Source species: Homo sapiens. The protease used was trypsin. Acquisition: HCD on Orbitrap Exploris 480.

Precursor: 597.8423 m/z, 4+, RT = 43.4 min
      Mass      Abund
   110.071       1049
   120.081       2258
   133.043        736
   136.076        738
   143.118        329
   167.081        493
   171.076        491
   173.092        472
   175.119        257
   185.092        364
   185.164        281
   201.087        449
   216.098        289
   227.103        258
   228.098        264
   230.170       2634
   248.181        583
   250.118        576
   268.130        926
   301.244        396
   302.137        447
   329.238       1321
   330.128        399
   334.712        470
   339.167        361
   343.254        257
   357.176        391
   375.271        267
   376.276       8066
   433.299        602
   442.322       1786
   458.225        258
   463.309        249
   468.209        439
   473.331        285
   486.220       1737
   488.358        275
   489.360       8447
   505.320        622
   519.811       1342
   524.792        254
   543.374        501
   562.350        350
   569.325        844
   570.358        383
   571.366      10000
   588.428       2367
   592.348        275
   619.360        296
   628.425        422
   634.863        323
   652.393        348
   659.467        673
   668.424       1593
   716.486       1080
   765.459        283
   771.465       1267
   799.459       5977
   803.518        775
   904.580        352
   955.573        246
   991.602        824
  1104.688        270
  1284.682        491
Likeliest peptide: [+229.1629]-VLEPMPSTAEISTSGAVLK[+229.1629] 0.99
PTMs: a TMT 6/10/11-plex tag on the N-terminus and a TMT 6/10/11-plex tag on K19
Chemical formula: C100[13C]8H184N22[15N]2O33S
Monoisotopic mass: 2387.3387 Da
Precursor mass error: +0.6 ppm
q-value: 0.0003
Source protein: Contactin-1 (CNTN1, Q12860)
Location: 278-296
Taxon: Homo sapiens
Residues whose order the peaks leave open: P6-E10, S12-T13
Marked peaks: 571.366 b3+, 489.360 y2+, 376.276 y1+, 799.459 b5+, 230.170 intact tag, 588.428 y3+, 442.322 b2+, 486.220 int. PSTAE, 668.424 b4+, 329.238 b1+, 771.465 a5+, 716.486 y5+, 991.602 y8+, 803.518 y6+, 659.467 y4+, 543.374 a3+, 167.081 int. PS-H2O, 1284.682 b10+, 173.092 int. TA, 201.087 int. AE, 302.137 int. TAE, 301.244 a1+, 357.176 int. PSTA, 185.092 int. PS, 216.098 int. SGA, 1104.688 y9+, 227.103 int. EP